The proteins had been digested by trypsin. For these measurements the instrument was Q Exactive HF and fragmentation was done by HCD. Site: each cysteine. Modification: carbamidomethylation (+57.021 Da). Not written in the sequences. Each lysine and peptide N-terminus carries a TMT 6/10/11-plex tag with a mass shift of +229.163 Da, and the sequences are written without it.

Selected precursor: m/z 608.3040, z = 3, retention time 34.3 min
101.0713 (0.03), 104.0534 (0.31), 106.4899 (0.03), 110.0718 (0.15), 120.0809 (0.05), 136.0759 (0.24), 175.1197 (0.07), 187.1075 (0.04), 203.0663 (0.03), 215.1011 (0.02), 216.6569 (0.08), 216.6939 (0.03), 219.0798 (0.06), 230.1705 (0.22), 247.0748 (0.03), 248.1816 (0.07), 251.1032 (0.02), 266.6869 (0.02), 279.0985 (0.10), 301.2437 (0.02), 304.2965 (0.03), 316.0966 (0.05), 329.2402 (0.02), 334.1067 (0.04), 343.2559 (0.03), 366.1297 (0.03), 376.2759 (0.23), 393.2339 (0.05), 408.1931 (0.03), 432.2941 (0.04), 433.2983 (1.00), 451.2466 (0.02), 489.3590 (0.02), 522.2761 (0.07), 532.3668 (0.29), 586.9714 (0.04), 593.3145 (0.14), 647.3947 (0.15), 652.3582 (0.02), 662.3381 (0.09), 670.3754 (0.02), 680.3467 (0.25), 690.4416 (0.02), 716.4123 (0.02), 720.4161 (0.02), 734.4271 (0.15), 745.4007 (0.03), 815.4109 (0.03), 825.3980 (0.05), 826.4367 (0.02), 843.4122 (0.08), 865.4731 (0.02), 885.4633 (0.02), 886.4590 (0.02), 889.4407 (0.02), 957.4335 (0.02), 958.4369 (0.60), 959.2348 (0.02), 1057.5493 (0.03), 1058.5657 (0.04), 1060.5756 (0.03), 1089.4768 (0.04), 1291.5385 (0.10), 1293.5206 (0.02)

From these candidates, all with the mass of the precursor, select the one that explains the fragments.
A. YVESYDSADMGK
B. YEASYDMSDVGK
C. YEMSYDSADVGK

Candidate B. The b and y ion matches total 3 for A, 15 for B and 8 for C.

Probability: 0.99
Explained peaks: 104.0534 -> Imm-M, 136.0759 -> Imm-Y, 187.1075 -> DV-28 internal, 203.0663 -> SD internal, 215.1011 -> DV internal, 219.0798 -> MS internal, 230.1705 -> intact tag, 247.0748 -> DM internal, 251.1032 -> SY internal, 266.6869 -> y3^2, 279.0985 -> YD internal, 316.0966 -> DMS-18 internal, 334.1067 -> DMS internal, 366.1297 -> SYD internal, 376.2759 -> y1, 393.2339 -> b1, 433.2983 -> y2, 522.2761 -> b2, 532.3668 -> y3, 593.3145 -> b3, 647.3947 -> y4, 662.3381 -> b4-18, 680.3467 -> b4, 716.4123 -> y5-18, 734.4271 -> y5, 815.4109 -> a5, 825.3980 -> b5-18, 843.4122 -> b5, 865.4731 -> y6, 958.4369 -> b6, 1089.4768 -> b7, 1291.5385 -> b9